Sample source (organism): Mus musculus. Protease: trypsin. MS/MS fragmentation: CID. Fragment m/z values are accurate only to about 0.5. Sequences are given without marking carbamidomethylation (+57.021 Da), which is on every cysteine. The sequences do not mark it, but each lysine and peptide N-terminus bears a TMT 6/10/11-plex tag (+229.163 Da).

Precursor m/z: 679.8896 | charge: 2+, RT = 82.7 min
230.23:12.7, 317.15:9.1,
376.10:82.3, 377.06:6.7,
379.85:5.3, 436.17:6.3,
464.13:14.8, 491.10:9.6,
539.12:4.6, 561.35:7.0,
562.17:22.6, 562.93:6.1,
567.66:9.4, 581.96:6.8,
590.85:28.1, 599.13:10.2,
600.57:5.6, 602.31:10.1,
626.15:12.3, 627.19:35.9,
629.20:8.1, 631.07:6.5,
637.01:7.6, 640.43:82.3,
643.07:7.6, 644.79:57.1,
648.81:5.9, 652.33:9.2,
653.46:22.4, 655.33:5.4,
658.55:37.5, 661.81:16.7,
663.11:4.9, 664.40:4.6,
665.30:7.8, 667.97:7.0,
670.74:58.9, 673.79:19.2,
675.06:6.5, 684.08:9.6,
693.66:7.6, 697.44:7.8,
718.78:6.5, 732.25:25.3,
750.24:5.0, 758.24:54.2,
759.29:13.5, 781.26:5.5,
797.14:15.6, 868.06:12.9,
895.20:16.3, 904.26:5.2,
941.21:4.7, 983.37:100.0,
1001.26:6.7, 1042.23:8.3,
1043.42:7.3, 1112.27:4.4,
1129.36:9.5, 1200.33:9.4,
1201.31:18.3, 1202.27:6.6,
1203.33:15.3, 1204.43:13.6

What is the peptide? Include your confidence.
- SFYGIADK, probability 0.99

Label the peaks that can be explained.
983.37 (b7), 376.10 (y1), 670.74 (precursor-H2O++), 627.19 (b3), 732.25 (y5), 562.17 (y3), 895.20 (y6), 797.14 (b5), 464.13 (b2), 599.13 (a3), 491.10 (y2), 684.08 (b4), 317.15 (b1), 377.06 (y1 M+1), 436.17 (a2)

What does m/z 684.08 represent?
Ion: b4. m/z: 684.08. Corresponds to the first 4 residues (SFYG), charge 1+.

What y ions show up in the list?
y1, y2, y3, y5 and y6.

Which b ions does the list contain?
b1, b2, b3, b4, b5 and b7.

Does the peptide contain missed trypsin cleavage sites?
The peptide contains none.